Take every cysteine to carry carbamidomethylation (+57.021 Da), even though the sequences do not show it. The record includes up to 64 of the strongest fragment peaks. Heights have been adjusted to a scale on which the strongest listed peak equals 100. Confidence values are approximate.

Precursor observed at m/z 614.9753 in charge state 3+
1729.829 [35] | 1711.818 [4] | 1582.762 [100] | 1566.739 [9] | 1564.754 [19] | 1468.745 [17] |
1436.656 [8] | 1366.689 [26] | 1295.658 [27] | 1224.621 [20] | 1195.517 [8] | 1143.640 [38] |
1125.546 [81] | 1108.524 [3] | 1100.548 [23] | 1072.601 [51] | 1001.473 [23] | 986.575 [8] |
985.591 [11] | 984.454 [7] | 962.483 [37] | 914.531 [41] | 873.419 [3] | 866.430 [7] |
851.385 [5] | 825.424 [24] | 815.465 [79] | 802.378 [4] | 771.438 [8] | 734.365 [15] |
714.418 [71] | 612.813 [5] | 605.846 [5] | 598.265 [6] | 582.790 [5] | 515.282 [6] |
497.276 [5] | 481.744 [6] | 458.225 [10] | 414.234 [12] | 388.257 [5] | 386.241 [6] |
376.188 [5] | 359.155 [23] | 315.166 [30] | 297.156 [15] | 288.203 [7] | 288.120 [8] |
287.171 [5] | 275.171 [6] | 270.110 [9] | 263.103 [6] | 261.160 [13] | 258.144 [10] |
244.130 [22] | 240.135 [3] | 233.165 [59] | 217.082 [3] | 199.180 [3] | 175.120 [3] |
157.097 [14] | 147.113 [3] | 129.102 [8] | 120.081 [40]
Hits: {"LFDTAAVYHNEGHLQK": "secure, 99%"}
Monoisotopic mass: 1841.9060 Da
Backbone bonds with an ion: 12 of 15
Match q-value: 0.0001
Protein: Uncharacterized protein LOC113495977 (LOC113495977, A0A7E5VRM7)
Species: Trichoplusia ni
Neutral mass: 1841.904 Da
Stretches of unproven order: N10-H13
Assignments: y1 (147.113); y2 (275.171); y3 (388.257); y7 (825.424); y8 (962.483); y8^2 (481.744); y9 (1125.546); y10 (1224.621); y10^2 (612.813); y11 (1295.658); y12 (1366.689); y13^2 (734.365); y14 (1582.762); y15 (1729.829); b2 (261.160); b3 (376.188); y1-H2O (129.102); y2-NH3 (258.144); y9-NH3 (1108.524); y14-H2O (1564.754); y15-H2O (1711.818); a2 (233.165); internal DT (217.082); internal TAA (244.130); internal FD (263.103); internal DTA-H2O (270.110); internal DTA (288.120); internal DTAA (359.155); Imm-F (120.081)

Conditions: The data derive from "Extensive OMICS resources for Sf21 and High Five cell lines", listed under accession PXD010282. The study's record names Spodoptera frugiperda and Trichoplusia ni. Conditions of this sample: strain: High Five; material: cells; extract: tryptic peptides, high pH reversed-phase prefractionated; method: MaxQuant Andromeda peak list, HCD FTMS. The protease here was trypsin. Peaks come from MaxQuant's processed lists, in which most multiply charged fragments are given as 1+.